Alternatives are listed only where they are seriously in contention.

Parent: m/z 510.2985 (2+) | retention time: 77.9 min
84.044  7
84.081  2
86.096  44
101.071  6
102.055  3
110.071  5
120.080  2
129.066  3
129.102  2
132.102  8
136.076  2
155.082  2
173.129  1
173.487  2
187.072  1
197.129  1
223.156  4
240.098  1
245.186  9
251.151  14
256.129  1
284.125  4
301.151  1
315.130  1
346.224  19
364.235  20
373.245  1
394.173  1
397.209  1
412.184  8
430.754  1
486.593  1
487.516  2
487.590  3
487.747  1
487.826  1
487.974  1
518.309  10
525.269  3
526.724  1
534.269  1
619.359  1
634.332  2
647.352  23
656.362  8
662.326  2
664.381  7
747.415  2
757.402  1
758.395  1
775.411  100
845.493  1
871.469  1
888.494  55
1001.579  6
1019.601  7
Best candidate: HLLPGEQLL, 99%
Modifications: none; Elemental formula: C47H78N12O13; Mass error: +1.3 ppm; Matched intensity: 86%; Backbone bonds with an ion: 6 of 8; Protein match: Myotubularin-related protein 12 (MTMR12, Q9C0I1); Taxon: Homo sapiens; Order not fixed by the main ion series: H1-L2, P4-G5
Ion assignments: 84.044 E-H2O immonium; 86.096 L/I immonium; 101.071 Q immonium; 102.055 E immonium; 110.071 H immonium; 132.102 y1; 155.082 int. PG; 187.072 int. GE; 223.156 a2; 245.186 y2; 251.151 b2; 284.125 int. PGE; 315.130 int. GEQ; 346.224 b3-H2O; 364.235 b3; 373.245 y3; 397.209 int. LPGE; 412.184 int. PGEQ; 518.309 b5; 525.269 int. PGEQL; 619.359 a6; 647.352 b6; 656.362 y6; 747.415 a7; 757.402 b7-H2O; 775.411 b7; 871.469 b8-NH3; 888.494 b8

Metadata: This one is from Homo sapiens. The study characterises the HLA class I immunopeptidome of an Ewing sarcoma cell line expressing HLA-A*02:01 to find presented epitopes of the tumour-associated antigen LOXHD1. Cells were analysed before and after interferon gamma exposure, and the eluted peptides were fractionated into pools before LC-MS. Recorded for this sample: run type: fraction series; strain: SK-N-MC expressing HLA-A*02:01; material: cells; health: Ewing sarcoma; treatment: untreated; extract: HLA class I peptides (bb7.2 immunoprecipitation); fraction: 6. Prep note: protease digestion skipped. Measured on Orbitrap Fusion.